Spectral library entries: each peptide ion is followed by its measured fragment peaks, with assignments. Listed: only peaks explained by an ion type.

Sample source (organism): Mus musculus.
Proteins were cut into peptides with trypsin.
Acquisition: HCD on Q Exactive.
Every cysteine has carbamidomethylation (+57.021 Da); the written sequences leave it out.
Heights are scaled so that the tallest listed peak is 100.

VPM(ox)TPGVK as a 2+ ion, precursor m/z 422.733
'129.102','18' "y1-H2O"
'130.086','10' "y1-NH3"
'147.113','15' "y1"
'169.133','6' "a2"
'197.129','4' "b2"
'245.095','5' "int PM(ox)"
'246.182','2' "y2"
'254.150','2' "int PGV"
'303.204','2' "y3"
'315.668','2' "y6-H2O^2+"
'341.200','37' "y7-CH4SO^2+"
'346.143','4' "int PM(ox)T"
'364.194','4' "y7-H2O^2+"
'373.199','100' "y7^2+"
'400.256','11' "y4"
'445.211','2' "b4"
'483.290','2' "y5-H2O"
'500.219','2' "int PM(ox)TPG"
'501.301','7' "y5"
'581.273','3' "b6-H2O"
'584.342','8' "y6-CH4SO"
'599.282','5' "b6"
'648.339','13' "y6"
'681.391','8' "y7-CH4SO"
'745.391','13' "y7"
Est. probability: 99%